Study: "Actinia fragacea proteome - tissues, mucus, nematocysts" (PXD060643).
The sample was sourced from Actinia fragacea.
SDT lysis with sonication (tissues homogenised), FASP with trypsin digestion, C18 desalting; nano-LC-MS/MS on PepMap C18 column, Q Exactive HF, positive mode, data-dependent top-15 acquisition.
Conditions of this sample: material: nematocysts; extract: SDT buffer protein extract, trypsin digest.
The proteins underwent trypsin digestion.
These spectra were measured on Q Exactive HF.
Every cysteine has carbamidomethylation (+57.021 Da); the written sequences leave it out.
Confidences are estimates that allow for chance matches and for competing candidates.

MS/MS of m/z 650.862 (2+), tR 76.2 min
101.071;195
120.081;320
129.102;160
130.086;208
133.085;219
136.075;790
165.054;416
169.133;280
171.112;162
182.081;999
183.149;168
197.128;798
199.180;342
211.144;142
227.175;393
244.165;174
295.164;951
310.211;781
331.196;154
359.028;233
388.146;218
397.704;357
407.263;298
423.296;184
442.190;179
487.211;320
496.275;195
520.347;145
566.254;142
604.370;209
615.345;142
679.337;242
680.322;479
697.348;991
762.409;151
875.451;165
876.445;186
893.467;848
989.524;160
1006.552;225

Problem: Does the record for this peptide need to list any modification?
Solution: No.

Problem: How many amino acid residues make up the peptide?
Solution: 12 residues.

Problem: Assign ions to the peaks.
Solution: [(182.081, "y1"), (697.348, "b7"), (295.164, "y2"), (893.467, "b9"), (197.128, "internal-PV"), (136.075, "Y immonium"), (310.211, "internal-IPV"), (680.322, "b7-NH3"), (227.175, "internal-IL"), (199.180, "internal-IL-CO"), (487.211, "b5"), (407.263, "internal-PIPV"), (169.133, "internal-PV-CO"), (679.337, "b7-H2O"), (1006.552, "b10"), (388.146, "internal-ADNS"), (604.370, "y5"), (876.445, "b9-NH3"), (423.296, "internal-IPVI"), (183.149, "internal-PI-CO"), (875.451, "b9-H2O"), (171.112, "b2"), (989.524, "b10-NH3"), (520.347, "internal-PIPVI"), (566.254, "b6-H2O"), (211.144, "internal-PI")]

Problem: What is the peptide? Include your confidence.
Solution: VADNSPIPVILY (very strong, 99%)

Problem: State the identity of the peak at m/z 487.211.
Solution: The identity of the m/z 487.211 peak is b5: the first 5 residues (VADNS), charge 1+.

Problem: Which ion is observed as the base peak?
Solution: mz=182.081; ion=y1; description=the last residue (Y), charge 1+

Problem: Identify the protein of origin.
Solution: 4-hydroxy-2-oxoglutarate aldolase, mitochondrial (LOC116307006, A0A6P8J0M2, Actinia tenebrosa), residues 188 to 199.